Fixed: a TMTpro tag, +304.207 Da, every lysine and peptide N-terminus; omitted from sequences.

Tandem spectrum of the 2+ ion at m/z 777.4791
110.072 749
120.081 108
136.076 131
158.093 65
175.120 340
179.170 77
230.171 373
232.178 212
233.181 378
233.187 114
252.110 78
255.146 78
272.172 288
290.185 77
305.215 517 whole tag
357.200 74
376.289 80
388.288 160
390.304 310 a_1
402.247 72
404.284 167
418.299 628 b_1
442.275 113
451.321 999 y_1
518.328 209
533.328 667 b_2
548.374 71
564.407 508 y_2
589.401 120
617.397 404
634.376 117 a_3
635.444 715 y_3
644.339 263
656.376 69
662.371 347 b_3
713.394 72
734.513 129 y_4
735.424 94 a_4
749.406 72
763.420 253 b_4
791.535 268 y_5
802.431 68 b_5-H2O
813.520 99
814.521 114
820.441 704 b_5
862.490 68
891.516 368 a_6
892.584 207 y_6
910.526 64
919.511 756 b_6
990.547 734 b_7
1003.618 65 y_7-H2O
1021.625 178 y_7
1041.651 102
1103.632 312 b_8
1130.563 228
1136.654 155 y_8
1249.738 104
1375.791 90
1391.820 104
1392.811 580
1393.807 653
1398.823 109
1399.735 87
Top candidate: LDETGVALK
P(correct): 0.99
Mods: only the fixed ones
Formula: C57[13C]14H122N12[15N]4O21
Intensity explained: 55%
Bonds covered: 8 of 8
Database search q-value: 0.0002
From protein: DNA topoisomerase 2-beta (Top2b, Q64511)
Species: Mus musculus
Precursor neutral mass: 1552.944 Da
Residues the ladder does not order: none

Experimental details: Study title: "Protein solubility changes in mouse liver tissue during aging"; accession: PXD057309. Species of origin: Mus musculus. Liver fractions run on short gels, in-gel trypsin digestion, TMT 18-plex labelling, pooled, basic pH reverse-phase offline fractionation, nano C18 acidic LC-MS/MS (90 min) in data-dependent HCD mode. The proteins were cleaved with trypsin. Instrument used: Orbitrap Exploris 480. Fragmentation used: HCD.